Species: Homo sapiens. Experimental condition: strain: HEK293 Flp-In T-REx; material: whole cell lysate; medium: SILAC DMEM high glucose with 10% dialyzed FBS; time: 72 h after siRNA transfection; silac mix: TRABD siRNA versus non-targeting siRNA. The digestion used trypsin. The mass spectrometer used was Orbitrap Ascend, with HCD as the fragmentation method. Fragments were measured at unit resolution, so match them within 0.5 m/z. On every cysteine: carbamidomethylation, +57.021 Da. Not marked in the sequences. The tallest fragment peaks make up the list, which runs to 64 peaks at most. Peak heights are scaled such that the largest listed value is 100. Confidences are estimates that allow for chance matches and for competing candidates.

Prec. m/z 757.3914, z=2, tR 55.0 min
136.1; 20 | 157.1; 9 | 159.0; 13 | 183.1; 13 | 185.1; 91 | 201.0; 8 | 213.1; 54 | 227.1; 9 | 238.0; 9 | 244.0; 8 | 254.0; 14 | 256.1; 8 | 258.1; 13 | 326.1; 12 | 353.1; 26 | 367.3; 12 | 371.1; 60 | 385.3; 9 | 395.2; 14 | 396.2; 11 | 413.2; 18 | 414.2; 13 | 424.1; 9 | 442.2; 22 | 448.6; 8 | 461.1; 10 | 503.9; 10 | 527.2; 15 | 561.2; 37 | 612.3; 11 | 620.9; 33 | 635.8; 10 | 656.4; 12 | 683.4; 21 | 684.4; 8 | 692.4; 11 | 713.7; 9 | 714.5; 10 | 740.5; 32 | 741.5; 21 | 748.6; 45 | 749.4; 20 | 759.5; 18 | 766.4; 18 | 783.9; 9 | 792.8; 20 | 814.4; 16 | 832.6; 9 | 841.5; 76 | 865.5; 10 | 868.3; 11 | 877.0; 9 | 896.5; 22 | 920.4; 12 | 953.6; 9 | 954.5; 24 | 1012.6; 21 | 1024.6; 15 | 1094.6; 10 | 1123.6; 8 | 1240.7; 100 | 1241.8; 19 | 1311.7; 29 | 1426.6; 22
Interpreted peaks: 185.1 -> y1, 227.1 -> b2-NH3, 244.0 -> b2, 448.6 -> y7^2, 612.3 -> y5, 748.6 -> prec-H2O^2, 759.5 -> y6, 896.5 -> y7, 1024.6 -> y8, 1123.6 -> y9, 1311.7 -> b11-H2O
Possible identities:
1. QDFVQHFSQIVR[Label:13C(6)15N(4)] - confident, 99%
Modifications: a heavy SILAC label on R12
Chemical formula: C62[13C]6H102N16[15N]4O19
Matched intensity: 21%
Protein match: Farnesyl pyrophosphate synthase (FDPS, P14324)
Location: 81-92
Taxon: Homo sapiens
Neutral mass: 1512.768 Da